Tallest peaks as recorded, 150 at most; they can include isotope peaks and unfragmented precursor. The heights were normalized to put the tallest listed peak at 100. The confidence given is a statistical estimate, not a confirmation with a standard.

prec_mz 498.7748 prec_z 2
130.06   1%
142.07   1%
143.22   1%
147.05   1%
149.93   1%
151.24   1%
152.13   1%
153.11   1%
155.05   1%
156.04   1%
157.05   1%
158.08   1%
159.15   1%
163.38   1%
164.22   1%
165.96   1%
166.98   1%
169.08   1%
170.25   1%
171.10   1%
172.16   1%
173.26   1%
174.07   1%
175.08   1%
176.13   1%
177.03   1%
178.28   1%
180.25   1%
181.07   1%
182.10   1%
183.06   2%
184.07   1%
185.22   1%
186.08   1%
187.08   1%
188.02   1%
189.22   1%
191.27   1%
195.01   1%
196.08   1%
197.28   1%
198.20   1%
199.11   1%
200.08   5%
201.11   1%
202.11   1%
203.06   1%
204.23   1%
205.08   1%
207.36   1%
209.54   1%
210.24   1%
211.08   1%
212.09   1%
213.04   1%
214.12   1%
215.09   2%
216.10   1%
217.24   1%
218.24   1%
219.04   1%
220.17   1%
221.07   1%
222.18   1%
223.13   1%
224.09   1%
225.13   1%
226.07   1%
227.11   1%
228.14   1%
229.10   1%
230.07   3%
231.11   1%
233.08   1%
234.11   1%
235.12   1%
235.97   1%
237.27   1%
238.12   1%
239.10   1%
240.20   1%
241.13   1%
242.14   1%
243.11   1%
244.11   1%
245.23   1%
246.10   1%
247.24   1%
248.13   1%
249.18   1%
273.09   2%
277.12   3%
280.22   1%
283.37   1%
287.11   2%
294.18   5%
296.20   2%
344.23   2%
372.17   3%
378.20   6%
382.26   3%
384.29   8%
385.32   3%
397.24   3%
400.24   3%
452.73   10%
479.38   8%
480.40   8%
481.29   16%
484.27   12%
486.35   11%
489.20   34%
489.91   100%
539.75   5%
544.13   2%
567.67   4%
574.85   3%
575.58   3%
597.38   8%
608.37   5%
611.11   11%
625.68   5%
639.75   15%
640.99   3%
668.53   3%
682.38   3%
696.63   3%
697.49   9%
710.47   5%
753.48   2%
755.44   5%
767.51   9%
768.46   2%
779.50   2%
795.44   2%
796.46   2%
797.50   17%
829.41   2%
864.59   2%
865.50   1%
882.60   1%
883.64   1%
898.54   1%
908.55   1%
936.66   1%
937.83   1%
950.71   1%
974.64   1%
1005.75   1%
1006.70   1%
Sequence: AQSLLSTDR(+6)
Assignment confidence: secure
Modifications: a heavy SILAC label on R9
Monoisotopic mass: 995.5343 Da
Mass error: +0.7 ppm
Bonds covered: 5 of 8
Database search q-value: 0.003
Annotation: 200.08 b2; 382.26 b4-H2O; 397.24 y3; 400.24 b4; 484.27 y4; 489.91 parent-H2O++; 597.38 y5; 710.47 y6; 779.50 y7-H2O; 797.50 y7

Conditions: Source organism: Homo sapiens. Sample conditions: strain: Flp-In T-REx 293; material: cells; time: 3 h induction. Peptides were produced with trypsin as the protease. MS instrument: LTQ Orbitrap Elite. Fragment m/z values are accurate only to about 0.5.